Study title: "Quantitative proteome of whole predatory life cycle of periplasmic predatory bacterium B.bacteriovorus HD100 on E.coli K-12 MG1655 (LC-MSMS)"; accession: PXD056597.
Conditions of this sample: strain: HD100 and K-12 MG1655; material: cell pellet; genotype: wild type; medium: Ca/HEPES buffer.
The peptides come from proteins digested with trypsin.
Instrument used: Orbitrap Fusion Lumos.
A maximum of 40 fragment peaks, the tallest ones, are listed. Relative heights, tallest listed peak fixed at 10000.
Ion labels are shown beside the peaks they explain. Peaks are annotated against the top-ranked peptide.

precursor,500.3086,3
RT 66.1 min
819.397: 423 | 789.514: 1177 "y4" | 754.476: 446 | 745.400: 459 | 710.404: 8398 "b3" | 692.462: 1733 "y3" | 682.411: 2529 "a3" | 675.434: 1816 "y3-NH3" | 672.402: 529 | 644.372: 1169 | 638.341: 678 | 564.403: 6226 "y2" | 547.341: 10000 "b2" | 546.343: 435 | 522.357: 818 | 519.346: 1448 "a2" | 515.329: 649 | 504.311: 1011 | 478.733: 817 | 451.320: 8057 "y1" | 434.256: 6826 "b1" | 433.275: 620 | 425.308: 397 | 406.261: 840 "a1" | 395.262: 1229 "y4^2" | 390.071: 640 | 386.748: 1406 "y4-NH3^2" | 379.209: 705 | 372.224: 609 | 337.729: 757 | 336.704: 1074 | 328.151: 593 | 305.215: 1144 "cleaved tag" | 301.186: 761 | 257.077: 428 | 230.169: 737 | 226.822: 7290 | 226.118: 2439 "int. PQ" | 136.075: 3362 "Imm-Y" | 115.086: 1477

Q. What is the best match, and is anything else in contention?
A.
1. [TMTpro]-ELYPQLK[TMTpro] (confidence 99%)